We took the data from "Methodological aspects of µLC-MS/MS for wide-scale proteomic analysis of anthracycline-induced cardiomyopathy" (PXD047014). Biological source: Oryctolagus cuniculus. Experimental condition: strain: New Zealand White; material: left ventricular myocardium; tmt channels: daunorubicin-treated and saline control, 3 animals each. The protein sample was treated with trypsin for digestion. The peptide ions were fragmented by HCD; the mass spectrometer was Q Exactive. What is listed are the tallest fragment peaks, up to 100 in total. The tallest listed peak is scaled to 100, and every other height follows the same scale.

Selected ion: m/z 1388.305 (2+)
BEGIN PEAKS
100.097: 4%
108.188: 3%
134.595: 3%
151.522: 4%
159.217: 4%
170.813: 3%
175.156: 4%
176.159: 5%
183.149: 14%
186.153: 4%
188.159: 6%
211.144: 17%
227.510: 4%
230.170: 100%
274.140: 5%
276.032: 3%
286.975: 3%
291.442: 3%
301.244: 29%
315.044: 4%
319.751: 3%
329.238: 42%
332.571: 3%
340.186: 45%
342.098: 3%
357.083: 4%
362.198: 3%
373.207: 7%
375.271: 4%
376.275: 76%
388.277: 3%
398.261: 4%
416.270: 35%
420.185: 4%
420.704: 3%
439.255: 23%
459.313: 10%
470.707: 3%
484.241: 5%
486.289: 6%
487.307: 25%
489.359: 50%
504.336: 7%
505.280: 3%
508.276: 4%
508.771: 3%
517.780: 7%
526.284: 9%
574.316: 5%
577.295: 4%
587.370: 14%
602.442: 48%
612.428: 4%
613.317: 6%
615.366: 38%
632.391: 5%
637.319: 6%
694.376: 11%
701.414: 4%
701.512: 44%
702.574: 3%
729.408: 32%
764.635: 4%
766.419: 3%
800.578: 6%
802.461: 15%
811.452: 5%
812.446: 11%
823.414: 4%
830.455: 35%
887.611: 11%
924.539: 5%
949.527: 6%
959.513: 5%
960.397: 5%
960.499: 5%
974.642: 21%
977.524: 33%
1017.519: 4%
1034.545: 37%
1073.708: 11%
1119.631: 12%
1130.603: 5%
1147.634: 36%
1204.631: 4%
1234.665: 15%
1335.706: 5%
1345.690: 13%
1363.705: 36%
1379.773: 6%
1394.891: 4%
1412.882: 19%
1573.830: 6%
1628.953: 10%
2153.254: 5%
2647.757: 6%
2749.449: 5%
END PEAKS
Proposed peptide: (tmt)-VSAQNTFGISEPLEVSSVVIIK(tmt) (very strong)
Mods: a TMT 6/10/11-plex tag on the N-terminus and a TMT 6/10/11-plex tag on K22
Calculated monoisotopic mass: 2774.5835 Da
Matched intensity: 84%
Bonds covered: 20 of 21
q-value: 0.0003
Fragment matches: 376.275 [y1+], 489.359 [y2+], 602.442 [y3+], 701.512 [y4+], 800.578 [y5+], 887.611 [y6+], 974.642 [y7+], 1073.708 [y8+], 1412.882 [y11+], 1628.953 [y13+], 329.238 [b1+], 416.270 [b2+], 487.307 [b3+], 615.366 [b4+], 729.408 [b5+], 830.455 [b6+], 977.524 [b7+], 1034.545 [b8+], 1147.634 [b9+], 1234.665 [b10+], 1363.705 [b11+], 1573.830 [b13+], 1394.891 [y11-H2O+], 398.261 [b2-H2O+], 812.446 [b6-H2O+], 959.513 [b7-H2O+], 960.499 [b7-NH3+], 1017.519 [b8-NH3+], 1130.603 [b9-NH3+], 1345.690 [b11-H2O+], 301.244 [a1+], 388.277 [a2+], 459.313 [a3+], 587.370 [a4+], 701.414 [a5+], 802.461 [a6+], 949.527 [a7+], 1119.631 [a9+], 1335.706 [a11+], 1379.773 [p-NH3++], 183.149 [int PL-CO], 211.144 [int PL], 274.140 [int VSS], 340.186 [int EPL], 373.207 [int VSSV], 420.185 [int NTFG], 439.255 [int PLEV], 526.284 [int PLEVS], 613.317 [int PLEVSS], 230.170 [intact tag]